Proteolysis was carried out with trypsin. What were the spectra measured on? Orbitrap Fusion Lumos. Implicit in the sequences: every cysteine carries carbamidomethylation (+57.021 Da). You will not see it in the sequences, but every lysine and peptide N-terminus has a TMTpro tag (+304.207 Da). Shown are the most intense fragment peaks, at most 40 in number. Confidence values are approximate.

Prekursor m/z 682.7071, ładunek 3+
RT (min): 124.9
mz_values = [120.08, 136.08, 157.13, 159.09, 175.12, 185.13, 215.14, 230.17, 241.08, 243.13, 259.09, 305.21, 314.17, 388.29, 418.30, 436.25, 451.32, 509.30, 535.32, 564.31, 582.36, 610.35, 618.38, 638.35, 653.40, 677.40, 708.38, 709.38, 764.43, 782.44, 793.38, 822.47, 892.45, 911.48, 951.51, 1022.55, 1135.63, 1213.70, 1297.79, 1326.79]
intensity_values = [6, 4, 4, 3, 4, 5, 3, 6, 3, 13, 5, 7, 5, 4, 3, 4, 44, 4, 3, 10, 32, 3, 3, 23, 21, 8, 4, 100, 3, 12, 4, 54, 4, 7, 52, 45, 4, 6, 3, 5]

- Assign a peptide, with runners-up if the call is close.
  * GFEALEALEEAMK (prob. 0.99)

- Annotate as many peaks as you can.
  120.08,imm(F)
157.13,internal AL-CO
185.13,internal AL
215.14,internal LE-CO
241.08,internal EE-H2O
243.13,internal LE
259.09,internal EE
305.21,cleaved tag
314.17,internal EAL
451.32,y1
509.30,b2
582.36,y2
610.35,a3
638.35,b3
653.40,y3
709.38,b4
764.43,y4-H2O
782.44,y4
822.47,b5
911.48,y5
951.51,b6
1022.55,b7
1135.63,b8

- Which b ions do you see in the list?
  b2, b3, b4, b5, b6, b7 and b8.

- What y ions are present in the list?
  y1, y2, y3, y4 and y5.

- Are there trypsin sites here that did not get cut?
  Missed sites: 0.

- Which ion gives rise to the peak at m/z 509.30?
  Assignment for m/z 509.30: b2, i.e. the first 2 residues (GF), charge 1+.